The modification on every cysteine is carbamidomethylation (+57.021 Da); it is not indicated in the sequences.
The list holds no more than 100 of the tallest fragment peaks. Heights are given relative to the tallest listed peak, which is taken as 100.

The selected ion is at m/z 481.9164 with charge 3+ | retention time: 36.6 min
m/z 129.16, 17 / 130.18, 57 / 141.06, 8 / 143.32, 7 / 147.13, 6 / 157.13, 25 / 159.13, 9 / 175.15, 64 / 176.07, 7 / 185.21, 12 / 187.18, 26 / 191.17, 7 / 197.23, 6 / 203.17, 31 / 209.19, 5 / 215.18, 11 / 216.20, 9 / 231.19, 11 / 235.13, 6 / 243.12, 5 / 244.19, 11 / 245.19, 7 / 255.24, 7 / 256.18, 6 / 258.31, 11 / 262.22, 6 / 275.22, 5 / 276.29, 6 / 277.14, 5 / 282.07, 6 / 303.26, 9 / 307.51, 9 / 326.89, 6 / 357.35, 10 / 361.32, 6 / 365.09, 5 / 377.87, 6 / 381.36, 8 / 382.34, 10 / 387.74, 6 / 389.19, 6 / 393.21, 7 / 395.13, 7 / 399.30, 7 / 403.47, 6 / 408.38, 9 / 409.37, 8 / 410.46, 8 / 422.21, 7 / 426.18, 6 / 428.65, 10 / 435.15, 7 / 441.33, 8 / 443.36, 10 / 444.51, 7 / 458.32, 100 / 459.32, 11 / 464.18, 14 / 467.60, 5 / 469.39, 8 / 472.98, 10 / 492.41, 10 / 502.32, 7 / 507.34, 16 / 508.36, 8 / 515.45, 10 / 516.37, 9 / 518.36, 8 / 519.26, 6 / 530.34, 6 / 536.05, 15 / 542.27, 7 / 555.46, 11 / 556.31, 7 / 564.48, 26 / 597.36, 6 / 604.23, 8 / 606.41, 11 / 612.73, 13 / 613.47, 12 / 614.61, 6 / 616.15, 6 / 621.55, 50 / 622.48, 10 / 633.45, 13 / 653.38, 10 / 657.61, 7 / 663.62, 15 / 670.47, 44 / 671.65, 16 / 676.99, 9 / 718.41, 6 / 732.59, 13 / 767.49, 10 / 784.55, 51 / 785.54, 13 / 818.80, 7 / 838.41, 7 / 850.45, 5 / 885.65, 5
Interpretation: TTNGPFRPDPVSR, 99%
Chemical formula: C62H98N20O20
Calculated mass: 1442.7266 Da
Error: +0.5 ppm
Share of listed intensity explained: 34%
Bonds covered: 8 of 12
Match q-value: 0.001
Taxon: Deinococcus radiodurans
Assignments:
| m/z | ion |
|---|---|
| 157.13 | y1-18 |
| 175.15 | y1 |
| 185.21 | b2-18 |
| 203.17 | b2 |
| 244.19 | y2-18 |
| 262.22 | y2 |
| 361.32 | y3 |
| 441.33 | y4-17 |
| 458.32 | y4 |
| 459.32 | y4 M+1 |
| 536.05 | y9^2 |
| 564.48 | y10^2 |
| 621.55 | y11^2 |
| 670.47 | y6 |
| 671.65 | y6 M+1 |

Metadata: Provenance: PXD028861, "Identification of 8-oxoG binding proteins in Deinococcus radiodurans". The sample is from Deinococcus radiodurans R1 = ATCC 13939 = DSM 20539. Lysates were pulled down with biotinylated 8-oxoG or unmodified 24-mer RNA on streptavidin beads and eluted with high salt. The eluate was run briefly into SDS-PAGE and digested with trypsin in-gel. LC-MS/MS on Orbitrap, with Sequest HT spectral counting. Sample details: strain: R1 (ATCC 13939); material: whole-cell lysate; genotype: wild type; treatment: 8-oxoG-modified RNA bait; medium: TGY; time: harvested at OD600 0.8; extract: RNA affinity pull-down eluate. Digest: trypsin. The fragments were produced by HCD. Low-resolution MS/MS; allow 0.5 m/z on fragment masses.